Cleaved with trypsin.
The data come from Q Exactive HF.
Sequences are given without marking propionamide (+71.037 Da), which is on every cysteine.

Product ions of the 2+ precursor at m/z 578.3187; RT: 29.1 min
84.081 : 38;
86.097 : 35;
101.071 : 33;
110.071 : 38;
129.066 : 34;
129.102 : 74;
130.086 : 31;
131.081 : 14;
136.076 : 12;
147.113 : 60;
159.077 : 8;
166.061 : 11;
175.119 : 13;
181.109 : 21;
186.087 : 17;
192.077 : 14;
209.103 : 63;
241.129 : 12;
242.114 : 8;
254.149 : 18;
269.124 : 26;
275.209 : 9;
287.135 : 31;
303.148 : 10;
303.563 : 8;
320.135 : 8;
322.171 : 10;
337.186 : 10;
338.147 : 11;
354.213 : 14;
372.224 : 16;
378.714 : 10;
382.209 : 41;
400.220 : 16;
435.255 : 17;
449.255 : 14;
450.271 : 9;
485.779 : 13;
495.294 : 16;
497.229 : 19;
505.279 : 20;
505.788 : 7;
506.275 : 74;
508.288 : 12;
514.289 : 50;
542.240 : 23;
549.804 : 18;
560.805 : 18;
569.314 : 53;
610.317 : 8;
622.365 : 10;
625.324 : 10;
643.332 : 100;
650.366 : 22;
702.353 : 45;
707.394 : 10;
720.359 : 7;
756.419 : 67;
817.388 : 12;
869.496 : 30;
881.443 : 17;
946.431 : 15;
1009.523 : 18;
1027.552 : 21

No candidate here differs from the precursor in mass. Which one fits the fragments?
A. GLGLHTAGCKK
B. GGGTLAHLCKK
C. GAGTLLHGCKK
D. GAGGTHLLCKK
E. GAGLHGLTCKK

Chosen: C (GAGTLLHGCKK).

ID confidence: near certain, 99%
Annotation: 84.081 is immonium K-NH3 | 86.097 is immonium L/I | 101.071 is a2 | 110.071 is immonium H | 129.066 is b2 | 129.102 is y1-H2O | 130.086 is y1-NH3 | 131.081 is int(GT-CO) | 147.113 is y1 | 159.077 is int(GT) | 186.087 is b3 | 269.124 is b4-H2O | 275.209 is y2 | 287.135 is b4 | 303.148 is int(CK) | 322.171 is y5(2+) | 372.224 is a5 | 378.714 is y6(2+) | 382.209 is b5-H2O | 400.220 is b5 | 435.255 is y7(2+) | 449.255 is y3 | 485.779 is y8(2+) | 495.294 is b6-H2O | 497.229 is int(HGCK) | 505.279 is y9-H2O(2+) | 506.275 is y4 | 514.289 is y9(2+) | 549.804 is y10(2+) | 569.314 is precursor-H2O(2+) | 622.365 is a7 | 643.332 is y5 | 650.366 is b7 | 756.419 is y6 | 869.496 is y7 | 1009.523 is b10